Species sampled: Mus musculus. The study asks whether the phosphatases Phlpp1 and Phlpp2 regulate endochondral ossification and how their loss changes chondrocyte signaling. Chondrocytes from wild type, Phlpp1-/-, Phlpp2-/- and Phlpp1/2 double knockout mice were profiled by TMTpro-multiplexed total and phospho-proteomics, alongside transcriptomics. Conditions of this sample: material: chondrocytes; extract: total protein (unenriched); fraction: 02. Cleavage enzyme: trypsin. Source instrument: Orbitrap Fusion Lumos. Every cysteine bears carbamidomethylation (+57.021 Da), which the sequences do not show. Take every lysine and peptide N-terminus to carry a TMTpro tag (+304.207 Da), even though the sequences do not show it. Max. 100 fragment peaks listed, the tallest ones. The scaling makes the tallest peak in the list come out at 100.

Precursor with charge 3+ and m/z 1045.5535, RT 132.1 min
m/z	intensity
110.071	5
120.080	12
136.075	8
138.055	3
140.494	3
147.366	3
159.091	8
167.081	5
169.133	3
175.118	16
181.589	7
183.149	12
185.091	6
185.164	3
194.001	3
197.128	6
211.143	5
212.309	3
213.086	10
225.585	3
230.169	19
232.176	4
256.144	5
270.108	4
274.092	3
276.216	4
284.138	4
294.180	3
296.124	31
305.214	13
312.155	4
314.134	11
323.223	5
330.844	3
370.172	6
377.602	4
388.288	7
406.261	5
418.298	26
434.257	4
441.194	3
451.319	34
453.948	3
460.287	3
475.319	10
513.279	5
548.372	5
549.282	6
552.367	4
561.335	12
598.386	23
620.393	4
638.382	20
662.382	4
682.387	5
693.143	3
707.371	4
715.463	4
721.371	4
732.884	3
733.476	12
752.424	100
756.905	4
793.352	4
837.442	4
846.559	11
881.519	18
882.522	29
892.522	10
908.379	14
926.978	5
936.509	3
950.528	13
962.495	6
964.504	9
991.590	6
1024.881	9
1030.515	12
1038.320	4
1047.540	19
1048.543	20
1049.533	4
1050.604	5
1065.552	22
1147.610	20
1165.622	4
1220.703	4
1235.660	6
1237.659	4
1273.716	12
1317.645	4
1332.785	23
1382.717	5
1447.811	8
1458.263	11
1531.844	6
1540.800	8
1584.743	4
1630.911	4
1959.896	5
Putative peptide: EDEDDKTVM[Oxidation]DLAVVLFETATLR
ID confidence: confident
Modifications: oxidation on M9 | Molecular formula: C124[13C]14H226N28[15N]4O47S | Precursor mass error: +1.2 ppm | Bond coverage: 13 of 21 | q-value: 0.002 | From protein: Endoplasmin (Hsp90b1, P08113) | Measured neutral mass: 3133.639 Da | Residues the ladder does not order: E3-D4, K6-T7, L11-V14, F16-E17, A19-L21
Interpreted peaks: 120.080 [immonium F], 175.118 [y1], 305.214 [whole tag], 406.261 [a1], 434.257 [b1], 460.287 [y4], 549.282 [b2], 561.335 [y5], 721.371 [b7^2], 793.352 [b4], 837.442 [y7], 908.379 [b5], 950.528 [y8], 1332.785 [y12], 1447.811 [y13], 1540.800 [b8]